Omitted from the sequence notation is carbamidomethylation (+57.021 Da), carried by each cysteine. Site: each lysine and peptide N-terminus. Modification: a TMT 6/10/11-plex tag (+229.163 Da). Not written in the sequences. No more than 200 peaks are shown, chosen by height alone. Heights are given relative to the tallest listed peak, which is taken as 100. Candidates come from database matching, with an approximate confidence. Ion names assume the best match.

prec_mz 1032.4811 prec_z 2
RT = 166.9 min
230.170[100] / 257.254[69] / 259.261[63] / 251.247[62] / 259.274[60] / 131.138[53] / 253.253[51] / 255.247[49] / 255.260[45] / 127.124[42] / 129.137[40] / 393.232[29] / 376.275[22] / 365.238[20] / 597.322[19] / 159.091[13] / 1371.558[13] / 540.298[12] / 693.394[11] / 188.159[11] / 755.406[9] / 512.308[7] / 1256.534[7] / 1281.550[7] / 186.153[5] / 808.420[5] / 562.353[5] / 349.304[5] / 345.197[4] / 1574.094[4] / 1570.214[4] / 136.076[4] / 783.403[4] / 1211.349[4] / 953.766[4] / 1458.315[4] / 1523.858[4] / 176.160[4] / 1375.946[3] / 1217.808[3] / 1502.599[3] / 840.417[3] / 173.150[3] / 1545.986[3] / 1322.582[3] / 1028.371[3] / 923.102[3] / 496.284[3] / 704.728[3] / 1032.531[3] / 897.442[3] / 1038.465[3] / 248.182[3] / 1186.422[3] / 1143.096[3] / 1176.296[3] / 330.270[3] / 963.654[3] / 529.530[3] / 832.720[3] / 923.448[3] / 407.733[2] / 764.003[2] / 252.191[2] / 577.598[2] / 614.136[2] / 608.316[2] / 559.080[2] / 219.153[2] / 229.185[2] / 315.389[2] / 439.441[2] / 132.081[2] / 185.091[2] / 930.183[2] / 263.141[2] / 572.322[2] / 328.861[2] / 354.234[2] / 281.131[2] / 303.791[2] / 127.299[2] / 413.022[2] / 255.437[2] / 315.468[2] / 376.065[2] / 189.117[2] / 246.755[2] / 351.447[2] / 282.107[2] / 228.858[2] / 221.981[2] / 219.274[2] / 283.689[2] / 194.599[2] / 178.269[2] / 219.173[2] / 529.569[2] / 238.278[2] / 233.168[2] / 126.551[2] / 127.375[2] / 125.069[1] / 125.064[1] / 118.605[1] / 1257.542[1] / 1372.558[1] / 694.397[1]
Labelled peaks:
mz,ion
376.275,y1 +K
562.353,y2 +W
693.394,y3 +M
808.420,y4 +D
923.448,y5 +D
1038.465,y6 +D
1281.550,y9 +GGE
393.232,b1 +Y
540.298,b2 +F
597.322,b3 +G
783.403,b4 +W
840.417,b5 +G
897.442,b6 +G
1256.534,b9 +EDD
1371.558,b10 +D
1502.599,b11 +M
365.238,a1
512.308,a2
755.406,a4
136.076,imm Y
159.091,imm W
230.170,cleaved tag
127.124,reporter
129.137,reporter
131.138,reporter
694.397,y3 iso1
1257.542,b9 iso1
1372.558,b10 iso1
Likeliest peptide: YFGWGGEDDDMWK, probability 0.99
PTMs: only the fixed ones
Chemical formula: C90[13C]8H132N18[15N]2O27S
Calculated monoisotopic mass: 2062.9501 Da
Mass error: -1.2 ppm
Matched intensity: 43%
Stretches of unproven order: none

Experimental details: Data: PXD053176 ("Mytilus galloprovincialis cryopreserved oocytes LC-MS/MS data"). The sample analysed here came from Mytilus galloprovincialis. The sample: material: oocytes; multiplexed conditions: seawater control, DMSO 1.5 M, ethylene glycol 1.5 M, each cryoprotectant with flash freezing or monitored slow freezing; fraction: 5. Digest: trypsin. MS used: LTQ Orbitrap Elite.